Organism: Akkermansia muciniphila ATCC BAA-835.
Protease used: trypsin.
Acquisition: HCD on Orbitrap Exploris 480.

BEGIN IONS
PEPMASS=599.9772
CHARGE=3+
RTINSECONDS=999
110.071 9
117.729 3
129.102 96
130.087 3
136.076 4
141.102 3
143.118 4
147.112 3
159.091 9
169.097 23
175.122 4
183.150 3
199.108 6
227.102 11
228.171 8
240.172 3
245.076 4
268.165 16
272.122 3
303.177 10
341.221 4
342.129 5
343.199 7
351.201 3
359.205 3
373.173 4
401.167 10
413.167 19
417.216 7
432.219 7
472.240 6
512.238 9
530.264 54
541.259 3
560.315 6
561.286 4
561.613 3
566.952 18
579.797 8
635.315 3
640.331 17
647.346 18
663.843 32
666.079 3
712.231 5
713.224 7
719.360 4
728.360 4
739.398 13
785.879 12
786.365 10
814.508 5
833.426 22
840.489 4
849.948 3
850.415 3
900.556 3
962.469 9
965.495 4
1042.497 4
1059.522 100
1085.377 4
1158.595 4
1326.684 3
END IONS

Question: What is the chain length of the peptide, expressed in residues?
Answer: It has 15 residues.

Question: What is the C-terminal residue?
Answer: That is arginine (R).

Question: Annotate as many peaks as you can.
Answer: 303.177 y2 | 432.219 y3 | 560.315 y4 | 647.346 y5 | 833.426 y6 | 417.216 y6^2 | 962.469 y7 | 1059.522 y8 | 530.264 y8^2 | 1158.595 y9 | 579.797 y9^2 | 1326.684 y11 | 663.843 y11^2 | 728.360 y12^2 | 785.879 y13^2 | 566.952 y14^3 | 228.171 b2 | 343.199 b3 | 472.240 b4 | 640.331 b6 | 739.398 b7 | 965.495 b9 | 1042.497 y8-NH3 | 719.360 y12-H2O^2 | 141.102 internal PA-CO | 169.097 internal PA | 199.108 internal EP-CO | 227.102 internal EP | 245.076 internal DE | 268.165 internal PAV | 342.129 internal DEP | 373.173 internal KDE | 413.167 internal DEPA | 159.091 imm W

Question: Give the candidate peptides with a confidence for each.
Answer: VKDEPAVPEWSKEQR (99%)